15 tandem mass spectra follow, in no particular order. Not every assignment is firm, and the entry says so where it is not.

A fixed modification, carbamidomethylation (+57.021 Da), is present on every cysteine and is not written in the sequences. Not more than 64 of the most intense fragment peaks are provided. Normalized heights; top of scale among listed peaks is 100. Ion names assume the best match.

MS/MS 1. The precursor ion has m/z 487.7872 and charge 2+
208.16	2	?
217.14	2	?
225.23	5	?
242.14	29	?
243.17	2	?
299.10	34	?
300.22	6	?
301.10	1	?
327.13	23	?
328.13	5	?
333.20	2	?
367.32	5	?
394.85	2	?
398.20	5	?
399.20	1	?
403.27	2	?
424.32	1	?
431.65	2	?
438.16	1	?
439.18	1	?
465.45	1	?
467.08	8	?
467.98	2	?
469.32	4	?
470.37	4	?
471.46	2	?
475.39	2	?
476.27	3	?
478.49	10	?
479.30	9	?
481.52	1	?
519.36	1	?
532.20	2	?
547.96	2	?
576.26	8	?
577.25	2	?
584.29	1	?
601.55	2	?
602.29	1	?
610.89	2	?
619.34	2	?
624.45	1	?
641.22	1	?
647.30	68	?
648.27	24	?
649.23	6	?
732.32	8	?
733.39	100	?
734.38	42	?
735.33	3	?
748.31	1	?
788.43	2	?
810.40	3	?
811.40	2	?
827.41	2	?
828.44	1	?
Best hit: no confident match

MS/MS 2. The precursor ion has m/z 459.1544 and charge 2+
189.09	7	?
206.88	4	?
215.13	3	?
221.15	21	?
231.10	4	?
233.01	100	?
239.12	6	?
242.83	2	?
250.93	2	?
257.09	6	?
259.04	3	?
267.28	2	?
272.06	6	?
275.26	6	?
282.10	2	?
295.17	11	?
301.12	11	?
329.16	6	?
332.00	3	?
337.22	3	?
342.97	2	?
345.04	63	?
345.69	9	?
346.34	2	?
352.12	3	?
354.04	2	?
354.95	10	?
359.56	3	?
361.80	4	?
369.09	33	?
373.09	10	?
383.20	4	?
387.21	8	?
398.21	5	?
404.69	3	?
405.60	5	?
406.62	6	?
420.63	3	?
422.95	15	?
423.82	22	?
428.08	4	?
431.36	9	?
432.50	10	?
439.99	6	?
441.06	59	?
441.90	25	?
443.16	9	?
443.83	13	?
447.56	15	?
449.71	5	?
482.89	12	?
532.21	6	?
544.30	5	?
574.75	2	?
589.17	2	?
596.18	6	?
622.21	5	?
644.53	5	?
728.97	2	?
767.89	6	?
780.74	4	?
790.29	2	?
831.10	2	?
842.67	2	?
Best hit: unassigned

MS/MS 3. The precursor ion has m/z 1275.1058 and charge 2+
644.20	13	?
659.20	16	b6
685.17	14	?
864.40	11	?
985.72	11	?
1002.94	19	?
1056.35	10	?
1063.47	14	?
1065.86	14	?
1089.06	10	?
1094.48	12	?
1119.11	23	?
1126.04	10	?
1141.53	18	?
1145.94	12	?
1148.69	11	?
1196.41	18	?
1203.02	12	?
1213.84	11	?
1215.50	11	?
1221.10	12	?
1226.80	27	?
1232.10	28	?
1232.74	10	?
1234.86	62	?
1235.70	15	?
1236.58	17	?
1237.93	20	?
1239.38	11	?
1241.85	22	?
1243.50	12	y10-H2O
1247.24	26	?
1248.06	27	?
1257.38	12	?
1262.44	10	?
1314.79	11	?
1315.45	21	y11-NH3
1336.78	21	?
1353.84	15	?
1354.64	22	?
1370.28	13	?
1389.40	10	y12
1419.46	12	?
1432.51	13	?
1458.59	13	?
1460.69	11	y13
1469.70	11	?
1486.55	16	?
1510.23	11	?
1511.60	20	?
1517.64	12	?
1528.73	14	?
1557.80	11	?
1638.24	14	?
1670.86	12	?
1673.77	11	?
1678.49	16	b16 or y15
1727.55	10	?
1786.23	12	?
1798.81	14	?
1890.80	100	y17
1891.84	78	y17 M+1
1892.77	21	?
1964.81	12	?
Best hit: LDM(+15.99)VAIPDFAAGAM(+15.99)ENYGLVTYR
Match probability: 0.60

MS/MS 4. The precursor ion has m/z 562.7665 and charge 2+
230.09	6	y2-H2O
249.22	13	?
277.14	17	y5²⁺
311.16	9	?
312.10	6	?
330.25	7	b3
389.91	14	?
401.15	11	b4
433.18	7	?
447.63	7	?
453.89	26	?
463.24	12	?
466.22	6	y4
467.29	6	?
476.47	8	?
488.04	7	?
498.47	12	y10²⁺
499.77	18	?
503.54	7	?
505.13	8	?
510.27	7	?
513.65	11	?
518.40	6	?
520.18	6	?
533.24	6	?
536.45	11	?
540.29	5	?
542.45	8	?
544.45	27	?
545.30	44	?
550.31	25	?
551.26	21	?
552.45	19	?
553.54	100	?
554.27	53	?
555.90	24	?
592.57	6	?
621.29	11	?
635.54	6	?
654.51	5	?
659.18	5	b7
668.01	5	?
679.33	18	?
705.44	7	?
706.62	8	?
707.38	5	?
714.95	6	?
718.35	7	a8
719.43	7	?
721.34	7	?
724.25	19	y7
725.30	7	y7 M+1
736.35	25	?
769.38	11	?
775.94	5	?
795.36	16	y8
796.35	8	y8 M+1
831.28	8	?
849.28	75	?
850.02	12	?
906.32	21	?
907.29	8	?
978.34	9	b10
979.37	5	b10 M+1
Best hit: (+42.01)-SSLANGSSMTK
Match probability: 0.80

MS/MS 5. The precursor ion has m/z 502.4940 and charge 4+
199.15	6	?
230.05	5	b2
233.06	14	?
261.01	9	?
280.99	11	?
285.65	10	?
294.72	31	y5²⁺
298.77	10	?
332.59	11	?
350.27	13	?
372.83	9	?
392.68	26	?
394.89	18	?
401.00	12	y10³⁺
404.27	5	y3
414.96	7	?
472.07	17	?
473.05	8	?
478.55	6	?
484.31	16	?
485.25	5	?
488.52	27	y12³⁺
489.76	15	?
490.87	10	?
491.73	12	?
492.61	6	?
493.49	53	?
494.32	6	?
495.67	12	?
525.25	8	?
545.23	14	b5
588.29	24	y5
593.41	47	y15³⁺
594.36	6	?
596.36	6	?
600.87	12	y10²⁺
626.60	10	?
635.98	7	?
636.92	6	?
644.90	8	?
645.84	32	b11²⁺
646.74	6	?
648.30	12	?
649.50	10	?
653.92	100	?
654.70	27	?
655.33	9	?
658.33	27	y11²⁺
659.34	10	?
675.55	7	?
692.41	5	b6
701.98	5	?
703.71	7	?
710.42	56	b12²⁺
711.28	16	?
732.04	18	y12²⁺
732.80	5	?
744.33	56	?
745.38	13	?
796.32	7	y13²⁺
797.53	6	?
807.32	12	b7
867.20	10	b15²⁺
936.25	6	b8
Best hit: TKGEEFDEKPEEPSEKK
Match probability: 0.99
Mass error: -0.6 ppm; Order not shown by the fragments: T1-K2, G3-E4, K9-E11, P13-S14

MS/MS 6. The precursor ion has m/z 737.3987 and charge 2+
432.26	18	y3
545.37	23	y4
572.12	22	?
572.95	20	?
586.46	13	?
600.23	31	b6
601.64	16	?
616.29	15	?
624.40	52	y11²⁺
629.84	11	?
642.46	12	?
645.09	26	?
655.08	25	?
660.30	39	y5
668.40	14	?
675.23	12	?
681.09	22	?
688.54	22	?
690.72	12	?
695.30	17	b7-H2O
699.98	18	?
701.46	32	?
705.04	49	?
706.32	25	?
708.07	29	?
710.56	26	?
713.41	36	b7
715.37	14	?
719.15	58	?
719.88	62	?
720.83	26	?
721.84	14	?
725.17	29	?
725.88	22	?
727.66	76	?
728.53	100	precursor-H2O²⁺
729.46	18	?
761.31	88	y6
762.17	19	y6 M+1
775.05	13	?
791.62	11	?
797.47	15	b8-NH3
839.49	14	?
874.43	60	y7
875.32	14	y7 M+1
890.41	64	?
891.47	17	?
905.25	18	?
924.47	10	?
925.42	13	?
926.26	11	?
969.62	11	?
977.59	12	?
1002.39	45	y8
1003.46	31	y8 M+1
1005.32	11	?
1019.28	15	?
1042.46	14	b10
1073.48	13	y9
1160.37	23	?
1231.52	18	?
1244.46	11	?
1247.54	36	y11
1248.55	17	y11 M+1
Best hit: ILSSAQITDLQER
Match probability: 0.99
Mass error: -0.4 ppm; Order not shown by the fragments: Q11-R13

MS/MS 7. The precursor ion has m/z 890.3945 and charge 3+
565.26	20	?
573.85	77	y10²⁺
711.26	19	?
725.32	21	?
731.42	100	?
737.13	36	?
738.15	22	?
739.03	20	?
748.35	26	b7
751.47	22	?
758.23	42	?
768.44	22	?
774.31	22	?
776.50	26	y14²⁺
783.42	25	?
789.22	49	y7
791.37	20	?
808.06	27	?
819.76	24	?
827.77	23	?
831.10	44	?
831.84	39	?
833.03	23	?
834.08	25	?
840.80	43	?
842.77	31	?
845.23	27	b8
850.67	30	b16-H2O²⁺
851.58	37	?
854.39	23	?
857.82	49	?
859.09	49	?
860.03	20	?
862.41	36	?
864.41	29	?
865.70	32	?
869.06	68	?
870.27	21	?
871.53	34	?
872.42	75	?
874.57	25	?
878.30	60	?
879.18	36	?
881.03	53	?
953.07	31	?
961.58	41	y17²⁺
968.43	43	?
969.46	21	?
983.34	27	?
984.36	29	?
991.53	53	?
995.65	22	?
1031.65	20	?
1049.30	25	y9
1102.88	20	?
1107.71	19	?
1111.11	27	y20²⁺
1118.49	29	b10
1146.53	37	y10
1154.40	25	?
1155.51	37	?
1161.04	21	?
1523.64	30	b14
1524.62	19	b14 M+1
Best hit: IGDYANNPCLGFSNPPYPEPDM(+15.99)GK
Match probability: 0.90
Mass error: +1.6 ppm; Order not shown by the fragments: I1-Y4, A5-N7, C9-L10, G11-N14, P16-Y17, P18-K24

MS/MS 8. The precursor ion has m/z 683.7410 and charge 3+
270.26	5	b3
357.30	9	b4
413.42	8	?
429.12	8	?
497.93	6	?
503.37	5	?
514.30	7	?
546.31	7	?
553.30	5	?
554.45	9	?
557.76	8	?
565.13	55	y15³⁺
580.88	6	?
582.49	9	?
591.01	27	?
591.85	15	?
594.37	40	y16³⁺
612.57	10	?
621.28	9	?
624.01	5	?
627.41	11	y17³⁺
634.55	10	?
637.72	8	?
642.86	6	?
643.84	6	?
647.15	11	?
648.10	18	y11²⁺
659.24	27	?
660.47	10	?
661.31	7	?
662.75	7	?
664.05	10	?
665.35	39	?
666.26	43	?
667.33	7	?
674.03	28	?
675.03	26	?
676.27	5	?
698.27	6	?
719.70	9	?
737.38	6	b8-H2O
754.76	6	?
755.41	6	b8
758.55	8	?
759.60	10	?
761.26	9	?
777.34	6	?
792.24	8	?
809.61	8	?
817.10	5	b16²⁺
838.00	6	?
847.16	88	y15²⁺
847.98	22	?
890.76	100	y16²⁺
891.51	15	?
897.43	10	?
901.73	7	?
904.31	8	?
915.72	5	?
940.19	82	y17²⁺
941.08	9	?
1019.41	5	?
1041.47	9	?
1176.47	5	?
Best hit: AVVSPSTLPQLLEALINKR
Match probability: 0.70

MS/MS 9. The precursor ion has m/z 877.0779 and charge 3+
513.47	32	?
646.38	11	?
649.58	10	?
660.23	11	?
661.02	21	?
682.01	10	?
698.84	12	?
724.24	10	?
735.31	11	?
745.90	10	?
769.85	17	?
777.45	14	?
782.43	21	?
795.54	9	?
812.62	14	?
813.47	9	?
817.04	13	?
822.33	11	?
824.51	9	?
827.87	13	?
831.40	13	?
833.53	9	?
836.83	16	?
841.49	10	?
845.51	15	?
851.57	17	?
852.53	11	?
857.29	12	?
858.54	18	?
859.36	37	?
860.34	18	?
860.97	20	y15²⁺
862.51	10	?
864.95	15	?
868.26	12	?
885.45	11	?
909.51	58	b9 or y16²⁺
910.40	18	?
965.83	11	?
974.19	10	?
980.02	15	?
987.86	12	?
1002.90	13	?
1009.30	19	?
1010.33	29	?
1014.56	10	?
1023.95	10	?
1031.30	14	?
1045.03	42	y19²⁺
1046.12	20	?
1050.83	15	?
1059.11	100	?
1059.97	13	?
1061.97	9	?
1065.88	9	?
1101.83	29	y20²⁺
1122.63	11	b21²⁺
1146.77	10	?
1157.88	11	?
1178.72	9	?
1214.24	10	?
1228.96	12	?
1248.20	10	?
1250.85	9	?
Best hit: ANELLASIPDSHMLGQM(+15.99)M(+15.99)NASNPR
Match probability: 0.45
Other contenders: ANELLASIPDSHM(+15.99)LGQM(+15.99)MNASNPR, 0.05; ANELLASIPDSHM(+15.99)LGQMM(+15.99)NASNPR, 0.05
The doubt is over which residue is modified.

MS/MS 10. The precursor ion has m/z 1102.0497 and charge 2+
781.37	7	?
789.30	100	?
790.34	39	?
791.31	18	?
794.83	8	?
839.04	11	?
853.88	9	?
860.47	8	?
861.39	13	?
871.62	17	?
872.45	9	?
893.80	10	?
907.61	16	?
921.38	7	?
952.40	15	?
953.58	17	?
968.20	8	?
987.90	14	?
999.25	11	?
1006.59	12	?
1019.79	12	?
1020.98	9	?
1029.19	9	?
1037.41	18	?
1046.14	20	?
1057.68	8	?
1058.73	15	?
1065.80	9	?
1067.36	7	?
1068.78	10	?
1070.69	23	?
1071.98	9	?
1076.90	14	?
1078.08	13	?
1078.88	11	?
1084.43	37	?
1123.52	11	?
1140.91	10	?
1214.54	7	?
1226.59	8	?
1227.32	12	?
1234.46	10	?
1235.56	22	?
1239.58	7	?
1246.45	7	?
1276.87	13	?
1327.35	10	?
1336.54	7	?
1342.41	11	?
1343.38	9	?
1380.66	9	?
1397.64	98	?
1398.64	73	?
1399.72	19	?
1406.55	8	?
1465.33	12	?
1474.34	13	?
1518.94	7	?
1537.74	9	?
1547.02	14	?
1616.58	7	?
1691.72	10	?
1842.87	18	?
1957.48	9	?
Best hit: no peptide assigned

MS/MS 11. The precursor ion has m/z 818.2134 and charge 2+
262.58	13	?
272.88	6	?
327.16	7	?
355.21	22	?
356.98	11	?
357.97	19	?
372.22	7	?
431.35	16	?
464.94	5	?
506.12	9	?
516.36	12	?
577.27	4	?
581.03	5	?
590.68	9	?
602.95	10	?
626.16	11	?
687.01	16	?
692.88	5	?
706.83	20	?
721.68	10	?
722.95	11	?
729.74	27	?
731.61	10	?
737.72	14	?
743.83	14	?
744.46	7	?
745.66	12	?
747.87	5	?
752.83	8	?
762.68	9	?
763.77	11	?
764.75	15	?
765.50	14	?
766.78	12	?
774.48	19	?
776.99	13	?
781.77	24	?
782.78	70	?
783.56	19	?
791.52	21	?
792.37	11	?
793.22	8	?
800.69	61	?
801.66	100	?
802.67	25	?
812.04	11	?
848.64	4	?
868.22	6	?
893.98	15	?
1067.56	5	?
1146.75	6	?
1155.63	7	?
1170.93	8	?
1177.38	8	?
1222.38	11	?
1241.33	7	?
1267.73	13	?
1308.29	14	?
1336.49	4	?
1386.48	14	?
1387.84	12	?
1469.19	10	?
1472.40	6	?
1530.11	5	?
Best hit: unidentified

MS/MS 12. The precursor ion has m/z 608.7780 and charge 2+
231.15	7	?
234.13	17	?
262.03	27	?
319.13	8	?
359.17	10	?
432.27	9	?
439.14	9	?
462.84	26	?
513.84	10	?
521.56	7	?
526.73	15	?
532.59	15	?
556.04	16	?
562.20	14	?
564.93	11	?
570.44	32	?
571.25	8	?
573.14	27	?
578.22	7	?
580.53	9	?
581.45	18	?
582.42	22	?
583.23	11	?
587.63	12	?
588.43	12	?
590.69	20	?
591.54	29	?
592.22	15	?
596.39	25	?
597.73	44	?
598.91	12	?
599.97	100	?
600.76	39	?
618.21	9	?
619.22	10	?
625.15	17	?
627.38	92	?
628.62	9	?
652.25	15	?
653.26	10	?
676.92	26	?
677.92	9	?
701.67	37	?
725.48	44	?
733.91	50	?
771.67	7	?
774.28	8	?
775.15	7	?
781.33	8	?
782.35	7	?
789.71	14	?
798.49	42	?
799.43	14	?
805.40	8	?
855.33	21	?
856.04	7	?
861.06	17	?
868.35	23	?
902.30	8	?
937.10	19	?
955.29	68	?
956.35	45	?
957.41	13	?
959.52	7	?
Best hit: no confident match

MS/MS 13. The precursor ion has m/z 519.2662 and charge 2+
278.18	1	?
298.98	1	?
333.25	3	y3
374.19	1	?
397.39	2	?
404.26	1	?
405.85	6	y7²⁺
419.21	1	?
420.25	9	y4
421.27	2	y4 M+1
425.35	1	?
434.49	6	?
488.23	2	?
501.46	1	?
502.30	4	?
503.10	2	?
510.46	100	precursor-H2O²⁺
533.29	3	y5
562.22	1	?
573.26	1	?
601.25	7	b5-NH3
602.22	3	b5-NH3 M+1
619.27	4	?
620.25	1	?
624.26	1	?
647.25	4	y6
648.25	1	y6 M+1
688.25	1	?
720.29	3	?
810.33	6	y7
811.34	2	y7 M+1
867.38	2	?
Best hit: QVYNISGEK
Match probability: 0.95
Mass error: -1.0 ppm; Order not shown by the fragments: Q1-V2, G7-K9

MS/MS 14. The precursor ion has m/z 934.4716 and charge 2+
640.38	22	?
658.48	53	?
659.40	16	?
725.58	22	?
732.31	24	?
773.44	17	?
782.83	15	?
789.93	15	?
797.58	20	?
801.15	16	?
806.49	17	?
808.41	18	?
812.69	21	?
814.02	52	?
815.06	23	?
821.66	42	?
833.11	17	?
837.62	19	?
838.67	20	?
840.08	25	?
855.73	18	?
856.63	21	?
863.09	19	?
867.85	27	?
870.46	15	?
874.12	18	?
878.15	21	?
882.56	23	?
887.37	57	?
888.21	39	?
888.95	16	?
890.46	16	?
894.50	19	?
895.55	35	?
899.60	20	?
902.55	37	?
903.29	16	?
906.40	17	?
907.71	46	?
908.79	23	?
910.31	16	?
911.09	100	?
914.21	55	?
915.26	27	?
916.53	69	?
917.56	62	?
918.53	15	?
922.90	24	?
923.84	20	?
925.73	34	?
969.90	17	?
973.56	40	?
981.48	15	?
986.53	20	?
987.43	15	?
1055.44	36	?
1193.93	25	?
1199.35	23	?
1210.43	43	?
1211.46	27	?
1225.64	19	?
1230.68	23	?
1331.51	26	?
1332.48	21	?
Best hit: no reliable match

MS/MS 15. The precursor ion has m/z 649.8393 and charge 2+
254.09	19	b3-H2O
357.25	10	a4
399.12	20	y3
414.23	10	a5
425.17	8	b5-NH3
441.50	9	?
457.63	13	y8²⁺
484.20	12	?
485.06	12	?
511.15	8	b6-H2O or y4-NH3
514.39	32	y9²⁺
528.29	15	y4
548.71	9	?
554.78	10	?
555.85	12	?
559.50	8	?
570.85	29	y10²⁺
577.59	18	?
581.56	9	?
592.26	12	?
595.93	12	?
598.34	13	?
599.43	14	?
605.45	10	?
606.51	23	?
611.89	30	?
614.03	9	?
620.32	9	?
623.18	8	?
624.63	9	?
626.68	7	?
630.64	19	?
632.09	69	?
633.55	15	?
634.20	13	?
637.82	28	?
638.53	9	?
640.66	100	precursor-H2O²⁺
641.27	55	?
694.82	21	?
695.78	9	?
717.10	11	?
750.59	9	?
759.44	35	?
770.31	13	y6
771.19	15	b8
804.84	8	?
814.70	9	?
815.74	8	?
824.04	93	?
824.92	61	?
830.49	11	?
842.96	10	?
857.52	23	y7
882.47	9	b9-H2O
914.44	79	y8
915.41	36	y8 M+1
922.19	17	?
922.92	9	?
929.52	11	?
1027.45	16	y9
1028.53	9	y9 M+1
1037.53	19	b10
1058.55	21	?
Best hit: GTLLGSELEHSR
Match probability: 0.99
Mass error: +1.1 ppm; Order not shown by the fragments: G1-T2, E7-L8, S11-R12

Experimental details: Sample: Ceratopteris richardii. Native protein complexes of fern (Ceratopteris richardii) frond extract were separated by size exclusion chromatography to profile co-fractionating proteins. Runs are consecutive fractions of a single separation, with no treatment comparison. The peptides result from digestion with trypsin. The spectra were recorded on Orbitrap Fusion. Fragment tolerance: 0.5 m/z.